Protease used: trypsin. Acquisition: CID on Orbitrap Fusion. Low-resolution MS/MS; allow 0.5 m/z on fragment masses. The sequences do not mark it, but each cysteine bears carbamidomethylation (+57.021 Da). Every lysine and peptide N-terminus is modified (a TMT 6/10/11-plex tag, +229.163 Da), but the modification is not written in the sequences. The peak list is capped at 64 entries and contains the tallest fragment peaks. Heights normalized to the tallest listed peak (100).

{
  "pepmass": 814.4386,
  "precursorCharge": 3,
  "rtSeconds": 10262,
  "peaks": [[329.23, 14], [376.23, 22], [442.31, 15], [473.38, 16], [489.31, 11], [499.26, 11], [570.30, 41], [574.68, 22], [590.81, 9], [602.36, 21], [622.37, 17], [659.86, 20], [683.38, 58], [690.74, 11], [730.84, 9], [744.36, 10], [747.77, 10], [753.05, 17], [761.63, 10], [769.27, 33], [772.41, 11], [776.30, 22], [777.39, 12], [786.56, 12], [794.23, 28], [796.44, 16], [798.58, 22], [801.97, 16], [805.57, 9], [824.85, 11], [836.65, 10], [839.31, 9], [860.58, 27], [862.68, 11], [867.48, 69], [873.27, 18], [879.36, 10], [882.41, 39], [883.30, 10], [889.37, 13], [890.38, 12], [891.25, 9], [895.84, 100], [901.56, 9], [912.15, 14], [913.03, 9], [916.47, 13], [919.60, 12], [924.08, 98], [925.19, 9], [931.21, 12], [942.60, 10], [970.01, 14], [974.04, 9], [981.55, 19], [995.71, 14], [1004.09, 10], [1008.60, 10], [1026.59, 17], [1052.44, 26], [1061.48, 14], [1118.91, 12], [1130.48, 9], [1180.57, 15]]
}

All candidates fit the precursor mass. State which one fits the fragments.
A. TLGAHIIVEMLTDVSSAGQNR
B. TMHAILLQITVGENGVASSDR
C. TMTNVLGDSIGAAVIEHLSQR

TMTNVLGDSIGAAVIEHLSQR, listed as C. Ion types: b and y; matched: 1 for A, 1 for B and 12 for C.

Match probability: 0.99
Peak assignments: 769.27 (y6) | 882.41 (y7) | 981.55 (y8) | 1052.44 (y9) | 1180.57 (y11) | 590.81 (y11^2) | 690.74 (y13^2) | 776.30 (b5) | 889.37 (b6) | 1061.48 (b8) | 659.86 (b11^2) | 730.84 (b13^2) | 901.56 (b16^2) | 970.01 (b17^2) | 1026.59 (b18^2) | 1130.48 (b9-H2O) | 777.39 (b5 13C) | 883.30 (y7 13C)